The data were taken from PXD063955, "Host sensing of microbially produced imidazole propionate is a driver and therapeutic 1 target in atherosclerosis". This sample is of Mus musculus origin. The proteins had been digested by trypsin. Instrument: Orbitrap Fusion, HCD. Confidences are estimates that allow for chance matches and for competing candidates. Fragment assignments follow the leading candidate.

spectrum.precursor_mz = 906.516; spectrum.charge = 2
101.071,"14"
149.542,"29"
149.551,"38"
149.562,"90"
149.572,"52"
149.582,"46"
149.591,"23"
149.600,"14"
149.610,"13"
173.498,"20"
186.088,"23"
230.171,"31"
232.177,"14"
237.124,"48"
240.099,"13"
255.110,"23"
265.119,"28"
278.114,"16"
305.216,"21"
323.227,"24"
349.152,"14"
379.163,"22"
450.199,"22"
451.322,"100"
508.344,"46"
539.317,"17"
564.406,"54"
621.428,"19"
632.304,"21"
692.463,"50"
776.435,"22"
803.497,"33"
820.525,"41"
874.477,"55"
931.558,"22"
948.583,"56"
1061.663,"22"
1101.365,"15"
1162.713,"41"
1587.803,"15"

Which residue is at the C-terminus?
K (lysine).

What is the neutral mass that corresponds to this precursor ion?
That works out to 1811.017 Da: (m/z − 1.00728) × 2.

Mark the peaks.
101.07	Imm-Q
186.09	internal NA
237.12	a2
265.12	b2
278.11	internal YN
305.22	tag ion
349.15	internal YNA
379.16	b3
450.20	b4
451.32	y1
564.41	y2
632.30	b6-H2O
692.46	y3
803.50	y4-NH3
820.53	y4
931.56	y5-NH3
948.58	y5
1061.66	y6
1162.71	y7

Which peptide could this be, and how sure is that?
TYNASITLQQQLK[TMTpro]
Probability: 99%

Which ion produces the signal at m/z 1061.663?
Peak m/z 1061.663 -> y6: the last 6 residues (LQQQLK), charge 1+.

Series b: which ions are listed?
b2, b3 and b4.